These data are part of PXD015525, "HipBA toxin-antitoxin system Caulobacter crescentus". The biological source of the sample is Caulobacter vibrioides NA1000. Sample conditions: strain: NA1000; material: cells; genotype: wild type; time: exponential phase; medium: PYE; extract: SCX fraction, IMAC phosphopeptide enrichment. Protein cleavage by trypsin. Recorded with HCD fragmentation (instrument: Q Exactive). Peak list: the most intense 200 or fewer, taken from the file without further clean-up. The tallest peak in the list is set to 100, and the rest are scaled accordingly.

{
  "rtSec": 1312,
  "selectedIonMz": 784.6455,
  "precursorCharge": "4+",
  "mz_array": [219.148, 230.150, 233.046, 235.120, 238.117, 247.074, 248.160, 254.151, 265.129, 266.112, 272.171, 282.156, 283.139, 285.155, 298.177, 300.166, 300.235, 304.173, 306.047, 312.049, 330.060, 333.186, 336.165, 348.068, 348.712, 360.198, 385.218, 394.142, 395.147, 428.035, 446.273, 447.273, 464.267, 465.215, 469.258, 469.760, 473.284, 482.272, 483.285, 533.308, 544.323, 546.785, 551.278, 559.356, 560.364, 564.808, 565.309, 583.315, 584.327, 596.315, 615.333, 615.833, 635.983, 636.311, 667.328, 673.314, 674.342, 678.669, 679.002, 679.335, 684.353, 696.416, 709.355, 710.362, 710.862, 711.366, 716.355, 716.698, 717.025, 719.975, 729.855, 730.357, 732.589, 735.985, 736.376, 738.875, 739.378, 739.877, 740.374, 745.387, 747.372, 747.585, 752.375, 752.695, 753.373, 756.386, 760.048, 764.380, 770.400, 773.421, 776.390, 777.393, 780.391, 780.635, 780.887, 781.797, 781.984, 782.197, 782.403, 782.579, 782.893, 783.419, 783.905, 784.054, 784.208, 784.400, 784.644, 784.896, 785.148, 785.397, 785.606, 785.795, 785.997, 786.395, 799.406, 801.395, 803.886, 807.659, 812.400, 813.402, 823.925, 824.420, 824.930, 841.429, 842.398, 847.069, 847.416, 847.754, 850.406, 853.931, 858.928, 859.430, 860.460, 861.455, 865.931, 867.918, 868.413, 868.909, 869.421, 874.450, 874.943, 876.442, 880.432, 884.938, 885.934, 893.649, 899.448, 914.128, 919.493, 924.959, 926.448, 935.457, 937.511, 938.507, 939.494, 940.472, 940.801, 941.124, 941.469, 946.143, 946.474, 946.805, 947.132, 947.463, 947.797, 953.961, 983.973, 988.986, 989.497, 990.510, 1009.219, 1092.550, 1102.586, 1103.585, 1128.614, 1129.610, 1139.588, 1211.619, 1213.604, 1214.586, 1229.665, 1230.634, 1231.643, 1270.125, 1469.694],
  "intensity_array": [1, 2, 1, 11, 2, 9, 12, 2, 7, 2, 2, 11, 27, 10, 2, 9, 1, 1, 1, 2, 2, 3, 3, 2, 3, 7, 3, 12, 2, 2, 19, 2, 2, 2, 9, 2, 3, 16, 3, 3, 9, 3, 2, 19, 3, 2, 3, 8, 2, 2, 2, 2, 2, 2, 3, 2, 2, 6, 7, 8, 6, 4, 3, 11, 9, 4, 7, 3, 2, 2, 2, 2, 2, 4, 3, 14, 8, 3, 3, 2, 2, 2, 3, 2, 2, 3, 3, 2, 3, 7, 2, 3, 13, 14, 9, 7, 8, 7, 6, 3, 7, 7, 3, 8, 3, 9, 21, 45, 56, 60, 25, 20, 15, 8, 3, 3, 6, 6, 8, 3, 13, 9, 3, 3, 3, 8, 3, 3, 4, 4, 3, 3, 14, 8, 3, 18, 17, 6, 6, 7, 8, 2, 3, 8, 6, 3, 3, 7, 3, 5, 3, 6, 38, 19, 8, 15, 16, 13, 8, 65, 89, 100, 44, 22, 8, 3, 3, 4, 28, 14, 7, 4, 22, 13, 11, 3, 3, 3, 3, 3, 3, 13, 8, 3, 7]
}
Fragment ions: a3 = 272.17 | b3-18 = 282.16 | b3-17 = 283.14 | internal PTV = 298.18 | b3 = 300.17 | y3 = 360.20 | y4 = 473.28 | y5 = 544.32 | b18^3 = 635.98 | b19^3 = 678.67 | b19^3 iso1 = 679.00 | b19^3 iso2 = 679.34 | y12^2 = 684.35 | b20^3 = 716.36 | y7-17 = 756.39 | y7 = 773.42 | prec-17^4 = 780.39 | prec-17^4 iso1 = 780.64 | prec-17^4 iso2 = 780.89 | prec^4 = 784.64 | prec^4 iso1 = 784.90 | prec^4 iso2 = 785.15 | prec^4 iso3 = 785.40 | b16-17^2 = 812.40 | y23^3 = 847.07 | y8 = 860.46 | b17^2 = 884.94 | y17-18^2 = 940.47 | y26^3 = 946.14 | y26^3 iso1 = 946.47 | y26^3 iso2 = 946.81 | y26^3 iso3 = 947.13 | y9 = 989.50 | y10 = 1102.59 | y10 iso1 = 1103.59 | y11-17 = 1213.60 | y11 = 1230.63 | y11 iso1 = 1231.64 | y23^2 = 1270.13
Possible peptides:
1. NGKPTVLGDEARAEAMQHQIESTQAIGQR, 0.90
Modified residues: none
Formula: C129H215N43O46S
Theoretical neutral mass: 3134.5527 Da
Precursor mass error: +0.1 ppm
Share of listed intensity explained: 48%
Cleavages seen: 11 of 28
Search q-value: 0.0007
Protein match: Intermediate filament-like cell shape determinant creS (creS, A0A0H3CD98)
Residues: 13-41
Taxon: Caulobacter vibrioides
Neutral mass: 3134.553 Da
Stretches of unproven order: N1-K3, P4-V6, L7-Q17, T23-Q24, G27-R29